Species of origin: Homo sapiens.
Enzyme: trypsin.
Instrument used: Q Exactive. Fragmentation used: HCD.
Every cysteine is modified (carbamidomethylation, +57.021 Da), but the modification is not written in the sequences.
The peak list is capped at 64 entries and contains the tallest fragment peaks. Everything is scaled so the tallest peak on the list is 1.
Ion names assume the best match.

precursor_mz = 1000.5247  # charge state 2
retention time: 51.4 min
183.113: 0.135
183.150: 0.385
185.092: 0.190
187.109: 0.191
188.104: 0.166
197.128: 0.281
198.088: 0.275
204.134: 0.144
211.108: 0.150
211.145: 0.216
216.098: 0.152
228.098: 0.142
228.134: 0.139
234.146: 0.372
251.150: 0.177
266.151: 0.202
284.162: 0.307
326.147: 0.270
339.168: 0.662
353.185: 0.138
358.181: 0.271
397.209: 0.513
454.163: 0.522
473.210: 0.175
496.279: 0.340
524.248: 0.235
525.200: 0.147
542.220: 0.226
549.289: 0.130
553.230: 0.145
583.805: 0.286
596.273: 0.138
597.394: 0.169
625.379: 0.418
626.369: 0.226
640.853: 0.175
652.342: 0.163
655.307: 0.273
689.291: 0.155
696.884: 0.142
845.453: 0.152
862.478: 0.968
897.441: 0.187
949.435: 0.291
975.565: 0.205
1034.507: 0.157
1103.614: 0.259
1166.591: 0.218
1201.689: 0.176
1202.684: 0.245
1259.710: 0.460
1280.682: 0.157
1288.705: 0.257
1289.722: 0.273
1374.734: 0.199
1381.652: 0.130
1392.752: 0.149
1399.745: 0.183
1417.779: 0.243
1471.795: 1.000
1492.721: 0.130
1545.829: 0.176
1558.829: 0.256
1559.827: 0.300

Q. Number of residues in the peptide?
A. It has 19 residues.

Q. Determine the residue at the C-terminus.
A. R = arginine.

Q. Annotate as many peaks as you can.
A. {"524.248": "y4", "652.342": "y5 +K", "862.478": "y7 +PL", "975.565": "y8 +I", "1103.614": "y9 +Q", "1202.684": "y10 +V", "1259.710": "y11 +G", "1374.734": "y12 +D", "1471.795": "y13 +P", "1558.829": "y14 +S", "897.441": "b10", "845.453": "y7-NH3", "228.098": "b3-H2O", "266.151": "internal SPV-H2O", "284.162": "internal SPV", "1559.827": "y14 isotope"}

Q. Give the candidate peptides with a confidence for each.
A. SASPVSPDGVQIPLKEYGR
Confidence in the match: near certain

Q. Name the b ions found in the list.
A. b10.

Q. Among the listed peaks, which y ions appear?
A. y4, y5, y7, y8, y9, y10, y11, y12, y13 and y14.

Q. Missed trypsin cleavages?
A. 1 skipped, after K15.